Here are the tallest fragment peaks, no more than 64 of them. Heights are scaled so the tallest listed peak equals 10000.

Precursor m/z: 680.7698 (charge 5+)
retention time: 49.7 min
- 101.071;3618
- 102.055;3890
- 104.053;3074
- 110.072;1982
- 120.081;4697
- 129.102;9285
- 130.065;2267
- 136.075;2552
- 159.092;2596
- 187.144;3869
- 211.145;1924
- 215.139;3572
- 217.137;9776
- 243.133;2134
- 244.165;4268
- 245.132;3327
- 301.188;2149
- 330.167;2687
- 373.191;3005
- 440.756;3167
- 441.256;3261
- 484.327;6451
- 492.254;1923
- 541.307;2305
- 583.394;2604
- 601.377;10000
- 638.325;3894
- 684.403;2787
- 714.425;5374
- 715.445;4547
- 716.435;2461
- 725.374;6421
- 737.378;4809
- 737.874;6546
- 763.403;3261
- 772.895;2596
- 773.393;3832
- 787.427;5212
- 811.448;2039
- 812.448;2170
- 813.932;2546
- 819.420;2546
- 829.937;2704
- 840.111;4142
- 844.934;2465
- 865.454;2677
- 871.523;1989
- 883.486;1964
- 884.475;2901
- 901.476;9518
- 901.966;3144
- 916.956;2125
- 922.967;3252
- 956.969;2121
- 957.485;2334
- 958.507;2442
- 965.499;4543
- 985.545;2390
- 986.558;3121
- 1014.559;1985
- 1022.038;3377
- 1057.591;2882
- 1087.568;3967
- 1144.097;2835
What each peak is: 244.165 (y2 +PK) | 601.377 (y5 +PLF) | 301.188 (y5 2+) | 787.427 (y7 +GE) | 901.476 (y8 +N) | 1014.559 (y9 +I) | 245.132 (b2 +MI) | 373.191 (b3 +Q) | 916.956 (b15 2+) | 1087.568 (b18 2+ +ILD) | 725.374 (b18 3+) | 1144.097 (b19 2+ +L) | 129.102 (y1-H2O) | 217.137 (a2) | 101.071 (imm. Q) | 102.055 (imm. E) | 104.053 (imm. M) | 110.072 (imm. H) | 120.081 (imm. F) | 136.075 (imm. Y)
Leading candidate: MIQLDEPVLREHYAHILDLVINGEPLFPK - good
Mods: none | Explained intensity: 41% | Taxon: Akkermansia muciniphila | Order not fixed by the main ion series: M1-I2, L4-H15, I16-D18, G23-E24, P25-F27, P28-K29

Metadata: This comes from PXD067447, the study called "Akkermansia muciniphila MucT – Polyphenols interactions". Organism of origin: Akkermansia muciniphila ATCC BAA-835. Experimental condition: strain: MucT (ATCC BAA-835); material: cells; medium: basal medium; treatment: vehicle control; time: 12 h. Proteins were digested with trypsin. Instrument: Orbitrap Exploris 480 (fragmentation by HCD).